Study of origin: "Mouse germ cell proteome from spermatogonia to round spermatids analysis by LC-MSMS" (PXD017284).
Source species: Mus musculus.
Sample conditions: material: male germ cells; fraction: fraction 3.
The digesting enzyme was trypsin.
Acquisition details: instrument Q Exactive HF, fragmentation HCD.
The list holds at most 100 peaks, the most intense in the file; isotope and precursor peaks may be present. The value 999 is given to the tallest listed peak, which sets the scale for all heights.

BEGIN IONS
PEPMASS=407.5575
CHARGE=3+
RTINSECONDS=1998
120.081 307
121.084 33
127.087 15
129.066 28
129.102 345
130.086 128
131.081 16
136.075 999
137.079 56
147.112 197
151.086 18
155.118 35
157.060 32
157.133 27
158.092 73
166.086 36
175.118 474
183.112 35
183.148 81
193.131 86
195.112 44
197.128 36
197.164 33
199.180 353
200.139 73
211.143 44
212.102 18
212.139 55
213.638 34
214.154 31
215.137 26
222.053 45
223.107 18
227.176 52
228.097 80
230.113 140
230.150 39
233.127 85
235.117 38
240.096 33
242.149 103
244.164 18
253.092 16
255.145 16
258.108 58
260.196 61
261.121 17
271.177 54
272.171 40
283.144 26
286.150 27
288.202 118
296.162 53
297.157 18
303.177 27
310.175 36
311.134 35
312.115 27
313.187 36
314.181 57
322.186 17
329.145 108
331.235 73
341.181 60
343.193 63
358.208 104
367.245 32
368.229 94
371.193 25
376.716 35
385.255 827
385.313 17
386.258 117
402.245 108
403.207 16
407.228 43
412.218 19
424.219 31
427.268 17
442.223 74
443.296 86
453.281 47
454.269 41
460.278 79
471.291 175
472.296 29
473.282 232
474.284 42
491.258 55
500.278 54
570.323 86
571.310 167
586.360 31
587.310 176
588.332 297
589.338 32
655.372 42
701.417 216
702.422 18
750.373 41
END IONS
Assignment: KTQIYSDPLR [near certain]
Calculated monoisotopic mass: 1219.6561 Da
Error: -4.4 ppm
Intensity explained: 47%
Backbone bonds with an ion: 8 of 9
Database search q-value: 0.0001
Protein match: Dedicator of cytokinesis protein 11 (Dock11, A2AF47)
Protein's organism: Mus musculus
Order taken from the database: K1-T2
Labelled peaks: 136.075 [imm(Y)]; 137.079 [imm(Y) iso1]; 158.092 [y1-NH3]; 175.118 [y1]; 183.148 [int. PL-CO]; 193.131 [y3²⁺]; 211.143 [int. PL]; 212.102 [int. TQ-H2O]; 212.139 [b2-H2O]; 214.154 [int. QI-CO]; 230.113 [int. TQ]; 230.150 [b2]; 242.149 [int. QI]; 271.177 [y2-NH3]; 288.202 [y2]; 341.181 [b3-NH3]; 358.208 [b3]; 367.245 [y3-H2O]; 368.229 [y3-NH3]; 385.255 [y3]; 386.258 [y3 iso1]; 443.296 [a4]; 453.281 [b4-H2O]; 454.269 [b4-NH3]; 471.291 [b4]; 472.296 [b4 iso1]; 500.278 [y4]; 587.310 [y5]; 750.373 [y6]